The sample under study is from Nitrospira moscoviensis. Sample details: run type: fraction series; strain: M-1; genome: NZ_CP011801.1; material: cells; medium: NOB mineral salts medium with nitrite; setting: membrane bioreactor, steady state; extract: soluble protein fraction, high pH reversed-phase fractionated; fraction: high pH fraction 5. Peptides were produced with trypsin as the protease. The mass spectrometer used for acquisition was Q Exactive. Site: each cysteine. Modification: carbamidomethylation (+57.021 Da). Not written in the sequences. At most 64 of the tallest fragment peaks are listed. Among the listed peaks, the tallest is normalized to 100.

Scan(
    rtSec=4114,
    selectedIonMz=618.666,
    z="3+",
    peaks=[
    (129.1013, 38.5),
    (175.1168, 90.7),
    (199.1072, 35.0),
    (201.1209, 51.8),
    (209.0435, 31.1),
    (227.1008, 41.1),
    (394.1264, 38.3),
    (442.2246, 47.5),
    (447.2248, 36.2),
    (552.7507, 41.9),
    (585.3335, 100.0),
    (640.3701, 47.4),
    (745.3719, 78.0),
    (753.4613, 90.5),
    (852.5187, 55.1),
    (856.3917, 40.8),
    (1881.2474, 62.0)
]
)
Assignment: RAILEGLVEQCPELAR, 0.90
Explained intensity: 62% | Bonds covered: 6 of 15 | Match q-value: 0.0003 | Order not fixed by the main ion series: R1-G6, E9-Q10, P12-A15
Peak identities:
* 175.1168 = y1
* 199.1072 = int(PE-CO)
* 227.1008 = int(PE)
* 585.3335 = y5
* 640.3701 = b6
* 745.3719 = y6
* 753.4613 = b7
* 852.5187 = b8
* 856.3917 = y7-NH3